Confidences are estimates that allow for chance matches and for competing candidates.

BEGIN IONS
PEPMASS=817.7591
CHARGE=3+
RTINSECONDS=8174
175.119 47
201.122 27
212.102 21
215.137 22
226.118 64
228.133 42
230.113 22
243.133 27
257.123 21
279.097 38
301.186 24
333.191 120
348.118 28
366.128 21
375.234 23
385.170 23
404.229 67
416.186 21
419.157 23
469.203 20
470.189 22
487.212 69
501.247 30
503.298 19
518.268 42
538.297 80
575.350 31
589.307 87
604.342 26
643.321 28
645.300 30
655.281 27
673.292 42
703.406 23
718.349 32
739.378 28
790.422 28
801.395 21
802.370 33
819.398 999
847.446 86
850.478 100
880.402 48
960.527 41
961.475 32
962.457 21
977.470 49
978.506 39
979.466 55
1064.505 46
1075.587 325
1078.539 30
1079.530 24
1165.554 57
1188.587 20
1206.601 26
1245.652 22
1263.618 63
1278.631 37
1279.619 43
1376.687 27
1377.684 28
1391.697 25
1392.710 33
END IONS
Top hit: EGPMIHSGAVVGAGLPQFQSISLR (0.90)
Calculated mass: 2450.2740 Da
Precursor mass error: -7.6 ppm
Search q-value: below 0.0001
Measured neutral mass: 2450.255 Da
Order not fixed by the main ion series: E1-A9, G12-A13, P16-Q17, S20-I21, S22-L23
Fragment assignments: y1+ = 175.119, int GAV = 228.133, y3+ = 375.234, int PQFQ = 501.247, y9++ = 538.297, y5+ = 575.350, y6+ = 703.406, b17++ = 801.395, y7+ = 850.478, b9+ = 880.402, y8-H2O+ = 960.527, b10+ = 979.466, y9+ = 1075.587, b11+ = 1078.539, b13-H2O+ = 1188.587, b13+ = 1206.601, b14+ = 1263.618, b15+ = 1376.687, b15+ M+1 = 1377.684

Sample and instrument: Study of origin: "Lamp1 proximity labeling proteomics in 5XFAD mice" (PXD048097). The sample comes from Mus musculus. Recorded for this sample: treatment: proximity labeling with Lamp1 bait. Digest: trypsin. Recorded with HCD fragmentation (instrument: Q Exactive).